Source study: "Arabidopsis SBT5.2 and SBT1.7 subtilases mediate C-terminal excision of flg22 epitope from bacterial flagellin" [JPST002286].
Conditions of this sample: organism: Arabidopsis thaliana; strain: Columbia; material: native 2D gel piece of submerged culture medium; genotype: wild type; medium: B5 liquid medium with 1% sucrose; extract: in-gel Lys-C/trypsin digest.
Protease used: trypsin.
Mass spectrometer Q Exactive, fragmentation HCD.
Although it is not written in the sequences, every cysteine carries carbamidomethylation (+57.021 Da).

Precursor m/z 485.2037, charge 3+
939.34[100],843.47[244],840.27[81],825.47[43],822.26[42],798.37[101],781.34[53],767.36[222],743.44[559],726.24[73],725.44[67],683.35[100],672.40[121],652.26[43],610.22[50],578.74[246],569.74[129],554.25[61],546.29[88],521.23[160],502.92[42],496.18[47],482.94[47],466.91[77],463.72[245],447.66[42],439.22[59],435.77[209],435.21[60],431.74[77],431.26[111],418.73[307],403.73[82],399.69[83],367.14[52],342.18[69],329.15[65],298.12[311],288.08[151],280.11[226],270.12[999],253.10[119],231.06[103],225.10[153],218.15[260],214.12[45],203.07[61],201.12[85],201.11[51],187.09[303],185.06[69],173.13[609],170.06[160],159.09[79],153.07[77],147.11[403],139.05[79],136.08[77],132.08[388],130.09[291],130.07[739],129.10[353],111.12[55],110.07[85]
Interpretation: [Gln->pyro-Glu]-QWDDGADHDNVAK, probability 0.99
Modified residues: cyclisation to pyroglutamate on the N-terminus; Monoisotopic mass: 1452.5906 Da; Error: -0.9 ppm; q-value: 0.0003; Precursor neutral mass: 1452.589 Da; Order taken from the database: Q1-W2, N10-V11
Peak identities: imm(H) = 110.07, y1-H2O = 129.10, y1-NH3 = 130.09, y1 = 147.11, imm(W) = 159.09, y2-NH3 = 201.12, y2 = 218.15, a2 = 270.12, b2-H2O = 280.11, internal DDG = 288.08, b2 = 298.12, internal DNV = 329.15, y6^2 = 342.18, internal HDN = 367.14, y7^2 = 399.69, y4 = 431.26, y8^2 = 435.21, y9^2 = 463.72, y10^2 = 521.23, y5 = 546.29, y11-H2O^2 = 569.74, y11^2 = 578.74, b11-NH3^2 = 610.22, y6 = 683.35, y7 = 798.37